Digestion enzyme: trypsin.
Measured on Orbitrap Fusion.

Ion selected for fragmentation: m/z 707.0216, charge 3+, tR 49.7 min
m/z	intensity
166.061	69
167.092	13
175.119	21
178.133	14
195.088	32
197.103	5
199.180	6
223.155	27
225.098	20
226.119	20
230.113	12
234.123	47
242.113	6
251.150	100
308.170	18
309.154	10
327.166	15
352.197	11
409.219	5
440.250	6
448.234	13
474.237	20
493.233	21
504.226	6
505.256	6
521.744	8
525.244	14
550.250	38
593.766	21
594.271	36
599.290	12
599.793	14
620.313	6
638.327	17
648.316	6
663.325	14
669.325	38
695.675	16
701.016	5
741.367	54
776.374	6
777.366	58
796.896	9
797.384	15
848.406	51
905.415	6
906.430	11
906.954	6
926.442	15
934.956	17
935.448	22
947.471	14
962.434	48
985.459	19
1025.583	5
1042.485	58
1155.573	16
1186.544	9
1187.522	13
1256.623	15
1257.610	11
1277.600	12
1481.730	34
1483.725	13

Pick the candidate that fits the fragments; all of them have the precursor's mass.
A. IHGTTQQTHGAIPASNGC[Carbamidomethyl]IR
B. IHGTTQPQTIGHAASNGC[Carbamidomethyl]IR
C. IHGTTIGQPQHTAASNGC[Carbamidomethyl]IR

IHGTTQPQTIGHAASNGC[Carbamidomethyl]IR, choice B.

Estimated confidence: very strong
Assignments: 167.092 = internal HG-CO, 175.119 = y1, 195.088 = internal HG, 223.155 = a2, 226.119 = internal QP, 230.113 = internal TQ, 251.150 = b2, 308.170 = b3, 309.154 = internal TQP-H2O, 327.166 = internal TQP, 409.219 = b4, 440.250 = internal PQTI, 448.234 = y3, 474.237 = b9-NH3^2, 493.233 = y9^2, 505.256 = y4, 521.744 = y10^2, 620.313 = b6-H2O, 638.327 = b6, 669.325 = y19^3, 701.016 = precursor-H2O^3, 741.367 = y14^2, 777.366 = y7, 848.406 = y8, 926.442 = y18-NH3^2, 934.956 = y18^2, 985.459 = y9, 1042.485 = y10, 1155.573 = y11, 1256.623 = y12, 1481.730 = y14, 1483.725 = b15-NH3
Further peaks fit a co-eluting peptide: LLSHGEQAEAAMR, charge 2, m/z 706.85; its peaks: 648.316 = y6, 776.374 = y7, 905.415 = y8, 962.434 = y9